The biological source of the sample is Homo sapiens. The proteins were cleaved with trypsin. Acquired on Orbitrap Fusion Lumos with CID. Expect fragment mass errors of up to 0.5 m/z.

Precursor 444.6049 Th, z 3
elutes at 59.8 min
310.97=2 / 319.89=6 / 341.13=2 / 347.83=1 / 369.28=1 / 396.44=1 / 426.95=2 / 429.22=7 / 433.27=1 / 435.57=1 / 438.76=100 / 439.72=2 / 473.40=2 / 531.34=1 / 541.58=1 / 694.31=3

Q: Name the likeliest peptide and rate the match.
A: (+304.21)-IIYPTAPPR (95%)

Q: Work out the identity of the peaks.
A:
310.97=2 [?] / 319.89=6 [y6 2+] / 341.13=2 [?] / 347.83=1 [?] / 369.28=1 [?] / 396.44=1 [?] / 426.95=2 [?] / 429.22=7 [?] / 433.27=1 [?] / 435.57=1 [?] / 438.76=100 [p-H2O 3+] / 439.72=2 [?] / 473.40=2 [b6-H2O 2+] / 531.34=1 [?] / 541.58=1 [?] / 694.31=3 [b3]

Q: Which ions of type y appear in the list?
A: y6.

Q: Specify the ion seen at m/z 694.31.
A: That's b3 at m/z 694.31, in other words the first 3 residues (IIY), charge 1+.

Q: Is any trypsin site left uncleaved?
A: Zero.

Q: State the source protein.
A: Lysophospholipase-like protein 1 (LYPLAL1, Q5VWZ2), residues 56 to 64.